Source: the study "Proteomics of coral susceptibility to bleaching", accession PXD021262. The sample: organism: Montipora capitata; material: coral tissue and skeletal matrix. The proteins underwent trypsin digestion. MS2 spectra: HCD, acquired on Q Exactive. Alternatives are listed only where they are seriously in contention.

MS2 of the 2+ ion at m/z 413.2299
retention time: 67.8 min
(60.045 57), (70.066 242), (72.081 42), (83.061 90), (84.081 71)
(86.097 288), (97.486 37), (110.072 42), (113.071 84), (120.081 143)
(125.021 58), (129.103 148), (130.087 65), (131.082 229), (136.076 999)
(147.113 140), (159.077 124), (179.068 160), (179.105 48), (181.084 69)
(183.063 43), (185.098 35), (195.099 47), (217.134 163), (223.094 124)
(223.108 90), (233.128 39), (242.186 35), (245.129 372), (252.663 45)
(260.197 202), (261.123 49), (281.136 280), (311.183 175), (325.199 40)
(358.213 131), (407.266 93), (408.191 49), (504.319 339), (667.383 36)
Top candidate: ASYPFIK
ID confidence: about even
Alternative assignments: ASYPFLK, about even
These differ only by I and L, which have the same mass.
Observed mass: 824.445 Da
Annotation under the best match:
60.045 → imm S
70.066 → imm P
84.081 → imm K-NH3
86.097 → imm L/I
120.081 → imm F
129.103 → y1-H2O+
130.087 → y1-NH3+
131.082 → a2+
136.076 → imm Y
147.113 → y1+
159.077 → b2+
217.134 → internal PF-CO
233.128 → internal YP-CO
242.186 → y2-H2O+
245.129 → internal PF
252.663 → y4++
260.197 → y2+
261.123 → internal YP
358.213 → internal PFI
407.266 → y3+
408.191 → internal YPF
504.319 → y4+
667.383 → y5+